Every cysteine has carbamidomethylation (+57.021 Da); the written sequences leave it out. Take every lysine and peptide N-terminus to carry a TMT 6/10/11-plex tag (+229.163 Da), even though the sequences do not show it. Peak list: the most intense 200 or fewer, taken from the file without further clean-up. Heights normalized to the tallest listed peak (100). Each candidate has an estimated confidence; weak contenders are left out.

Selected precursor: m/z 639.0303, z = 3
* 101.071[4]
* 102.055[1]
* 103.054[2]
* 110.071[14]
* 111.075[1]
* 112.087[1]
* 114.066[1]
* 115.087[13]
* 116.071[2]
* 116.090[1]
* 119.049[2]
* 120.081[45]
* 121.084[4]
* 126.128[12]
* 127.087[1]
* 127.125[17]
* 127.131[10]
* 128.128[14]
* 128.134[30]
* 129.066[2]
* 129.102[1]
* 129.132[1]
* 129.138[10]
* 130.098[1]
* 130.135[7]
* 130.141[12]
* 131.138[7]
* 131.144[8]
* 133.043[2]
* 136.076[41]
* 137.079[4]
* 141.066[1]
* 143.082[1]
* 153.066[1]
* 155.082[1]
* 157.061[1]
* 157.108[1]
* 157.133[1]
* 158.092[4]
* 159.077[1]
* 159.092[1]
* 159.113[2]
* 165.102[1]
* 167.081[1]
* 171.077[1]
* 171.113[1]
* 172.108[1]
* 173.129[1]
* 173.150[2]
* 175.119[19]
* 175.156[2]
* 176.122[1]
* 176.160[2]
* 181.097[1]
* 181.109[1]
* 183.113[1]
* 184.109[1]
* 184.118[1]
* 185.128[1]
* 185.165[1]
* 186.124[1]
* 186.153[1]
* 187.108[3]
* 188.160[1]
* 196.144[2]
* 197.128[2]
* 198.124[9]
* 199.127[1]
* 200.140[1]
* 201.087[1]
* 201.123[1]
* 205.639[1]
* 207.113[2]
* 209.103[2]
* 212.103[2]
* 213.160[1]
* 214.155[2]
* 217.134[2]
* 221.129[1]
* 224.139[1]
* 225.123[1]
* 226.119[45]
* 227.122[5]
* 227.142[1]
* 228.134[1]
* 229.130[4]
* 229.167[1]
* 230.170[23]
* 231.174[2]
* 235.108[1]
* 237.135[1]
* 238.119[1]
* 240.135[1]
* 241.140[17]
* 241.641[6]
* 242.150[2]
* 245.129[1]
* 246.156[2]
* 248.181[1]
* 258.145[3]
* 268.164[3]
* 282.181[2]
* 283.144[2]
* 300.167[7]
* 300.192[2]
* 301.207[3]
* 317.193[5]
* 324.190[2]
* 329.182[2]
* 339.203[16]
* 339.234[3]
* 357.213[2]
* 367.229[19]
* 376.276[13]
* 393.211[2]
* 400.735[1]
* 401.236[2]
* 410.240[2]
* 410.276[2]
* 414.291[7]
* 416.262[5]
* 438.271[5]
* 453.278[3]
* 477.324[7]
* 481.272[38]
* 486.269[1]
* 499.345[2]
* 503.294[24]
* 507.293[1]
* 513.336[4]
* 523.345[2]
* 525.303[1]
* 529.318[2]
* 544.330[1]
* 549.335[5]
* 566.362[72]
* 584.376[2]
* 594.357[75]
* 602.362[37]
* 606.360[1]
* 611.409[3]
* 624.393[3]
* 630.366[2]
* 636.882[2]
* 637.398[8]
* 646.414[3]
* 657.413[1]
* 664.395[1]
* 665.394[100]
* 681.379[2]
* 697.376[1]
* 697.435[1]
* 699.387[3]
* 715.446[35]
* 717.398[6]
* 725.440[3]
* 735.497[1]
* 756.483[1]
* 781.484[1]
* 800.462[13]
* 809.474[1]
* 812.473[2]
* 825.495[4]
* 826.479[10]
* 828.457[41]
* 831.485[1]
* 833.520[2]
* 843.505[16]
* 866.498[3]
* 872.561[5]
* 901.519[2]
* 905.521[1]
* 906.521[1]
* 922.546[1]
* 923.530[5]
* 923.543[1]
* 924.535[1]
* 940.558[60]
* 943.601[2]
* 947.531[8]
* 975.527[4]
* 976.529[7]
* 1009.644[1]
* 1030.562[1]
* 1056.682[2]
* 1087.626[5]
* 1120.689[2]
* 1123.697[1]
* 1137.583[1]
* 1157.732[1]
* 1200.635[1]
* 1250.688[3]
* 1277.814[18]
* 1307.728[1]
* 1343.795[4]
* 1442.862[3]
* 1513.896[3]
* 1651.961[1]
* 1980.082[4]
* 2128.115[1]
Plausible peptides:
1) HNIAYFPQIVSVAAR, probability 99%
Molecular formula: C86[13C]4H140N23[15N]O22 | Calculated monoisotopic mass: 1914.0679 Da | Error: +0.6 ppm | Matched intensity: 83% | Cleavages seen: 14 of 14 | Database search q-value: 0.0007 | Residues the ladder does not order: none
Identified fragments:
101.071: imm Q
110.071: imm H
111.075: imm H M+1
112.087: imm R-NH3
115.087: internal AA-CO
116.090: internal AA-CO M+1
120.081: imm F
121.084: imm F M+1
126.128: reporter ion
127.125: reporter ion
127.131: reporter ion
128.128: reporter ion
128.134: reporter ion
129.132: reporter ion
129.138: reporter ion
130.135: reporter ion
130.141: reporter ion
131.138: reporter ion
131.144: reporter ion
136.076: imm Y
137.079: imm Y M+1
143.082: internal AA
157.108: y(1)-H2O
157.133: internal IA-CO
158.092: y(1)-NH3
159.113: internal VS-CO
171.113: internal VA
175.119: y(1)
176.122: y(1) M+1
185.128: internal IA
185.165: internal IV-CO
187.108: internal VS
198.124: internal PQ-CO
199.127: internal PQ-CO M+1
200.140: internal NI-CO
207.113: internal AY-CO
213.160: internal IV
214.155: internal QI-CO
217.134: internal FP-CO
226.119: internal PQ
227.122: internal PQ M+1
228.134: internal NI
229.130: y(2)-NH3
230.170: whole tag
231.174: whole tag M+1
235.108: internal AY
240.135: internal SVA-H2O
241.140: b(2)(2+)
241.641: b(2)(2+) M+1
242.150: internal QI
245.129: internal FP
246.156: y(2)
258.145: internal SVA
282.181: internal IVS-H2O
300.167: y(3)-NH3
300.192: internal IVS
317.193: y(3)
329.182: internal SVAA
339.203: internal PQI
339.234: a(1)
357.213: internal VSVA
367.229: b(1)
416.262: y(4)
438.271: internal PQIV
453.278: a(2)
481.272: b(2)
486.269: y(5)-NH3
503.294: y(5)
525.303: internal PQIVS
566.362: a(3)
594.357: b(3)
602.362: y(6)
637.398: a(4)
665.394: b(4)
697.435: y(7)-H2O
715.446: y(7)
800.462: a(5)
825.495: y(8)-H2O
826.479: y(8)-NH3
828.457: b(5)
843.505: y(8)
922.546: y(9)-H2O
923.530: y(9)-NH3
924.535: y(9)-NH3 M+1
940.558: y(9)
947.531: a(6)
975.527: b(6)
1087.626: y(10)
1200.635: b(8)
1250.688: y(11)

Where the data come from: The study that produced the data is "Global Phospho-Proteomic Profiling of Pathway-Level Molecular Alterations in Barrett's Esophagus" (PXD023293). The sample under study is from Homo sapiens. Experimental condition: material: esophageal biopsy; multiplexed: Barrett's esophagus, paired adjacent normal and non-Barrett's control biopsies. Protein digestion was performed with trypsin. The mass spectrometer was Q Exactive HF-X. These are deconvoluted peaks, so an ion of higher charge, the precursor included, can appear at its 1+ m/z.